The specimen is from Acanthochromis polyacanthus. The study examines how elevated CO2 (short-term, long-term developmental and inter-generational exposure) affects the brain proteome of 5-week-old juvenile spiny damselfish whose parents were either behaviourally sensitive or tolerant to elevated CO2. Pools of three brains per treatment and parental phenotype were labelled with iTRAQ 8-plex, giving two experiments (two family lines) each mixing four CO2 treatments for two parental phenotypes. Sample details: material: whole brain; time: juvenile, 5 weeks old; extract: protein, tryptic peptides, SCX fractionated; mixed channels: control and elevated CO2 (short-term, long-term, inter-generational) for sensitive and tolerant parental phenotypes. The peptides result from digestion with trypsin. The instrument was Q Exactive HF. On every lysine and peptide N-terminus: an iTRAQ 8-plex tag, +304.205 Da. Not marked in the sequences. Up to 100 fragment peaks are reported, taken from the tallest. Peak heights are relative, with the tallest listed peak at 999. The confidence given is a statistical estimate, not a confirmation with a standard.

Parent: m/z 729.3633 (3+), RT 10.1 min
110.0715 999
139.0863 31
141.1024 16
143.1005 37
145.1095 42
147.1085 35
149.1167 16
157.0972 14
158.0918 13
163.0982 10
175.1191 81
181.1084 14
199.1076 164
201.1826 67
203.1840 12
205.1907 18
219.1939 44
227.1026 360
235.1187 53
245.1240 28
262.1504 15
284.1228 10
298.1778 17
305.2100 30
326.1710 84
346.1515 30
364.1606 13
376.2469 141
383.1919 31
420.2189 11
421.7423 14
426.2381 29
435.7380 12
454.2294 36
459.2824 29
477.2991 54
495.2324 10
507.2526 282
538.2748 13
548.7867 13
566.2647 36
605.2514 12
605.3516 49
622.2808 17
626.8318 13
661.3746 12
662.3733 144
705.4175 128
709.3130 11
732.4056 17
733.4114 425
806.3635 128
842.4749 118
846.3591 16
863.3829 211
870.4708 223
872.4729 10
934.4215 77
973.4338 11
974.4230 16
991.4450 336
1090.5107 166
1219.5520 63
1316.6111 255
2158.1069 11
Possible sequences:
1. ATQGAHPEVGAGPSDSSASR, probability 0.99
PTMs: only the fixed ones; Calculated monoisotopic mass: 2185.0666 Da; Mass error: +0.7 ppm; Intensity explained: 90%; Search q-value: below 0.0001; Order taken from the database: S17-A18
Ions assigned: [(110.07, "imm H"), (157.10, "int(VG)"), (158.09, "y1-NH3"), (175.12, "y1"), (199.11, "int(PE-CO)"), (227.10, "int(PE)"), (235.12, "int(HP)"), (245.12, "y2-NH3"), (262.15, "y2"), (305.21, "cleaved tag"), (326.17, "int(PEV)"), (346.15, "y7-H2O 2+"), (364.16, "int(HPE)"), (376.25, "b1"), (383.19, "int(PEVG)"), (420.22, "y4"), (435.74, "b6 2+"), (454.23, "int(PEVGA)"), (459.28, "b2-H2O"), (477.30, "b2"), (507.25, "y5"), (548.79, "b8 2+"), (605.25, "y6-NH3"), (605.35, "b3"), (622.28, "y6"), (626.83, "b10 2+"), (662.37, "b4"), (705.42, "a5"), (709.31, "y7"), (733.41, "b5"), (806.36, "y8"), (842.47, "a6"), (846.36, "y9-NH3"), (863.38, "y9"), (870.47, "b6"), (934.42, "y10"), (973.43, "y11-H2O"), (974.42, "y11-NH3"), (991.45, "y11"), (1090.51, "y12"), (1219.55, "y13"), (1316.61, "y14")]